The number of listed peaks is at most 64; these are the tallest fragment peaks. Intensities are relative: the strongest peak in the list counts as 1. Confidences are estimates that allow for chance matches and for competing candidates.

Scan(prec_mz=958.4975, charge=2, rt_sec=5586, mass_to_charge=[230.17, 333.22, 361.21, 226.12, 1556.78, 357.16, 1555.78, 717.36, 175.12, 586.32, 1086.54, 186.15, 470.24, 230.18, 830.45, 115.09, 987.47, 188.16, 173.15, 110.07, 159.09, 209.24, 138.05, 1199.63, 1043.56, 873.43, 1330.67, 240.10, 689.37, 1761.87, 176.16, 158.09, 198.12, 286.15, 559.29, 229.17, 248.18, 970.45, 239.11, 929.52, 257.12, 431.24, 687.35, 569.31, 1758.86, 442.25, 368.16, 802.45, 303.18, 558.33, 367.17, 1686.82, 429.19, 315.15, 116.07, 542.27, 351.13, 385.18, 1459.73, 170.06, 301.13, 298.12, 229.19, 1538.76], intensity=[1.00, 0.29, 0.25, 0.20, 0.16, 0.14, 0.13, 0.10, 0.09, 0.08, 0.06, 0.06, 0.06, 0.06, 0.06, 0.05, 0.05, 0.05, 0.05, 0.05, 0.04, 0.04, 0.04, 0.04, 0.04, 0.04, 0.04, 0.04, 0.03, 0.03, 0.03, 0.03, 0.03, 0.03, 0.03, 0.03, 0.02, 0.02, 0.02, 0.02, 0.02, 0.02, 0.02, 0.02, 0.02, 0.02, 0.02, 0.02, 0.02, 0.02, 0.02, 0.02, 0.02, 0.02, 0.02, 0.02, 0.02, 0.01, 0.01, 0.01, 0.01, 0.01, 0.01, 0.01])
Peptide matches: {"[TMT6plex]-MPQMIVNWQQQQR": 0.99}
Calculated mass: 1914.9759 Da; Intensity explained: 74%; Bond coverage: 11 of 12; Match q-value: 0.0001; Protein: Large ribosomal subunit protein mL64 (GADD45GIP1, Q8TAE8); Protein's organism: Homo sapiens; Stretches of unproven order: P2-Q3
Interpreted peaks: y(1)-17 = 158.09 | Imm-W = 159.09 | y(1) = 175.12 | cleaved tag = 230.17 | y(2)-17 = 286.15 | y(2) = 303.18 | a(1) = 333.22 | internal-PQM = 357.16 | b(1) = 361.21 | internal-QQQ = 385.18 | internal-NWQ = 429.19 | y(3) = 431.24 | internal-PQMI = 470.24 | y(4)-17 = 542.27 | a(3) = 558.33 | y(4) = 559.29 | internal-PQMIV = 569.31 | b(3) = 586.32 | y(5) = 687.35 | a(4) = 689.37 | b(4) = 717.36 | a(5) = 802.45 | b(5) = 830.45 | y(6) = 873.43 | b(6) = 929.52 | y(7)-17 = 970.45 | y(7) = 987.47 | b(7) = 1043.56 | y(8) = 1086.54 | y(9) = 1199.63 | y(10) = 1330.67 | y(12)-17 = 1538.76 | y(12) = 1555.78 | y(12) isotope = 1556.78

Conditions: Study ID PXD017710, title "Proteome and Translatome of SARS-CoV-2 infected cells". Sample source (organism): Homo sapiens. The sample: run type: fraction series; material: cells; fraction: 8. Enzyme: trypsin. The mass spectrometer used was Q Exactive HF, with HCD as the fragmentation method.